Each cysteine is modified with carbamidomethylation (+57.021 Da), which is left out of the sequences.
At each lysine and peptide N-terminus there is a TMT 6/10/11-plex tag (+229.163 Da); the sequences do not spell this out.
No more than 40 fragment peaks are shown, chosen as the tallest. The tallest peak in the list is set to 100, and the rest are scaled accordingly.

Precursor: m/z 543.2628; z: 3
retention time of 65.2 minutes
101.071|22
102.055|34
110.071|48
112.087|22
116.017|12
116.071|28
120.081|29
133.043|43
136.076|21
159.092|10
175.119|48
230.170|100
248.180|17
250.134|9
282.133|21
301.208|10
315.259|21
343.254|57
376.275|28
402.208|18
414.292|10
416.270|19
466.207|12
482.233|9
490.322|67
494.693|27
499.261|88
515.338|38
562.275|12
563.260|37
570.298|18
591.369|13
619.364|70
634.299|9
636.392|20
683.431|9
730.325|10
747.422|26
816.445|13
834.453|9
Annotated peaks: 101.071 (immonium Q); 102.055 (immonium E); 112.087 (immonium R-NH3); 120.081 (immonium F); 133.043 (immonium C(cam)); 175.119 (y1); 230.170 (whole tag); 250.134 (y5-CH4SO++); 282.133 (y5++); 315.259 (a1); 343.254 (b1); 402.208 (y4-CH4SO); 466.207 (y4); 490.322 (b2); 499.261 (y5-CH4SO); 563.260 (y5); 570.298 (y6-CH4SO); 591.369 (a3); 619.364 (b3); 634.299 (y6); 730.325 (y7-CH4SO); 747.422 (b4); 816.445 (b5-H2O); 834.453 (b5)
Top hit: IFEQSCAPGSM(+15.99)R
Confidence: 0.98
Chemical formula: C65[13C]4H111N18[15N]O22S2
Backbone bonds with an ion: 9 of 11
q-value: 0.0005
Organism: Felis catus
Measured neutral mass: 1626.767 Da
Order not fixed by the main ion series: G9-M11

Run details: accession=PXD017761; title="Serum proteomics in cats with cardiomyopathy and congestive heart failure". Material from Felis catus was analysed. Experimental condition: material: serum. Digestion protease: trypsin. Acquisition instrument: Q Exactive.